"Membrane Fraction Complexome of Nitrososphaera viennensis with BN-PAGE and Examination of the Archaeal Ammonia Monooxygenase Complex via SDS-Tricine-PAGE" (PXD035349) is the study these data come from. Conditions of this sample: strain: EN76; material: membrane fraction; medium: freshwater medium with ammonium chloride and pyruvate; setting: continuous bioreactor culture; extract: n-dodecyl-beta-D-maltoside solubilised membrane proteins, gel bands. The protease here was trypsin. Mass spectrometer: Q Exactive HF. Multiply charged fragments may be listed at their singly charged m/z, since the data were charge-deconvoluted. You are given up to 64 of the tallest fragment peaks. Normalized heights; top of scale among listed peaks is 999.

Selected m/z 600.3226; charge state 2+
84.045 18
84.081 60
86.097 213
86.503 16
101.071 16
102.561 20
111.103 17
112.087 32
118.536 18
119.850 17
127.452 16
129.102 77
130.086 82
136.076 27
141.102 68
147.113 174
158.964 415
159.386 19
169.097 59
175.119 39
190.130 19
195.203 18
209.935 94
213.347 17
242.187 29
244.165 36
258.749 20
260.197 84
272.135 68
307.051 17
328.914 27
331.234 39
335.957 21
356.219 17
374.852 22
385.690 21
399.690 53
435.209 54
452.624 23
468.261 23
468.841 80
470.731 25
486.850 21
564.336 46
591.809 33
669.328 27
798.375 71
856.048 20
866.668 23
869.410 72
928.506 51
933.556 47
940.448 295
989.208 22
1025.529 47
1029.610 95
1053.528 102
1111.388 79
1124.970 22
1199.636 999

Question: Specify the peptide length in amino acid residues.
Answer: Residues: 11.

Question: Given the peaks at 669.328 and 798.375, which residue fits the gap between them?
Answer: The separation is 129.047, consistent with glutamate (E) at residue mass 129.043.

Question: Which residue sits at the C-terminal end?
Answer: It is lysine (K).

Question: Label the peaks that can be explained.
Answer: 147.113 -> y1 +K, 260.197 -> y2 +I, 331.234 -> y3 +A, 928.506 -> y9, 272.135 -> b2 +RD, 468.261 -> b4 +PV, 669.328 -> b6 +SN, 798.375 -> b7 +E, 399.690 -> b7^2, 869.410 -> b8 +A, 435.209 -> b8^2, 940.448 -> b9 +A, 470.731 -> b9^2, 1053.528 -> b10 +I, 129.102 -> y1-H2O, 130.086 -> y1-NH3, 242.187 -> y2-H2O, 1025.529 -> y10-H2O, 591.809 -> prec-NH3^2, 1199.636 -> prec, 84.045 -> imm E-H2O, 84.081 -> imm K-NH3, 86.097 -> imm L/I, 112.087 -> imm R-NH3

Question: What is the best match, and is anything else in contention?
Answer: RDPVSNEAAIK 99%

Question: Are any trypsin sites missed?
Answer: 1, C-terminal to R1.

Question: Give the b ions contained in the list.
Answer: b2, b4, b6, b7, b8, b9 and b10.

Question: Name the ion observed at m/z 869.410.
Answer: The peak at m/z 869.410 is the ion b8, which here means the first 8 residues (RDPVSNEA), charge 1+.

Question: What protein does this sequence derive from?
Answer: NADH-quinone oxidoreductase subunit N (nuoN, A0A060HFK6), residues 155 to 165.